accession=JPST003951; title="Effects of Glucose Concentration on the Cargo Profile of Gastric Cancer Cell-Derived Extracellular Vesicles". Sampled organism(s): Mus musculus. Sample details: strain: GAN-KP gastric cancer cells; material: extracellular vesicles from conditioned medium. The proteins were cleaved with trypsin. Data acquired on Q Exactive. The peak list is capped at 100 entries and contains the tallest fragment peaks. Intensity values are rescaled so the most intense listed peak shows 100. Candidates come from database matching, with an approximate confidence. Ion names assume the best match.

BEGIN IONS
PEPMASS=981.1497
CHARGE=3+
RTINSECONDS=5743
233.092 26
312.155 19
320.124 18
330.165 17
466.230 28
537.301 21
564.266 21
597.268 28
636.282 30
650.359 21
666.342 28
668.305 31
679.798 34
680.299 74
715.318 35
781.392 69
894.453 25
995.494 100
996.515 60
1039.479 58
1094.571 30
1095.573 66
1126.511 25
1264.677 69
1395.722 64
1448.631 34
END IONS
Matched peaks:
y8 995.494
y11 1264.677
b8 781.392
y12 1395.722
b10 1039.479
b7 668.305
y9 1094.571
y5 666.342
internal PDGPV 466.230
b6 597.268
y7 894.453
b11 1126.511
y4 537.301
internal VTE-H2O 312.155
internal VTE 330.165
Call: MPDGPVALEESYSAVMGIVTEVEQYVK, very likely
Modifications: none | Theoretical neutral mass: 2940.4137 Da | Matched intensity: 59% | Measured neutral mass: 2940.427 Da